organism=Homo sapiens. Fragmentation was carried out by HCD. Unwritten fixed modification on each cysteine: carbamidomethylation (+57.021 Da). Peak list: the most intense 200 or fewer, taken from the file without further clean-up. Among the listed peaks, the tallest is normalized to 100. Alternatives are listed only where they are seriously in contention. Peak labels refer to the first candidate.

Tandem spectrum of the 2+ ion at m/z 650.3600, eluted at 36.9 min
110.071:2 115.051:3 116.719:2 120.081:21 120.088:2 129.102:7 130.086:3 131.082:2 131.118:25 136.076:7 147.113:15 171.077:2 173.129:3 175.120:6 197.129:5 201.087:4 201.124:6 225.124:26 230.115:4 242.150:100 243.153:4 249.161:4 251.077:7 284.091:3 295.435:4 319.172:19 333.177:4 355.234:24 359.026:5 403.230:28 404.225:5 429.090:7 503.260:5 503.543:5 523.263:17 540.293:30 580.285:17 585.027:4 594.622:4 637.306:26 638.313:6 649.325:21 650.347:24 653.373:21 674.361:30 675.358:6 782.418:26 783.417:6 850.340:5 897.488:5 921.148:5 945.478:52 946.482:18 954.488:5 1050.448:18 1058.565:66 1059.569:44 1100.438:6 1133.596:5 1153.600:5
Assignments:
- 110.071: imm. H
- 129.102: y1-H2O
- 130.086: y1-NH3
- 136.076: imm. Y
- 147.113: y1
- 225.124: b2-NH3
- 242.150: b2
- 243.153: b2 iso1
- 355.234: b3
- 403.230: y4
- 523.263: y5-NH3
- 540.293: y5
- 653.373: y6
- 782.418: y7
- 783.417: y7 iso1
- 897.488: b7
- 945.478: y8
- 946.482: y8 iso1
- 1058.565: y9
- 1059.569: y9 iso1
- 1153.600: b10
Top hit: LQLYEIHGAQK
Est. probability: 0.99
Mods: none
Elemental formula: C59H94N16O17
Calculated mass: 1298.6983 Da
Error: +5.5 ppm
Cleavages seen: 7 of 10
Protein match: Tyrosine-protein phosphatase non-receptor type 12 (PTPN12, Q05209)
Protein's organism: Homo sapiens
Order not shown by the fragments: L1-Q2, G8-Q10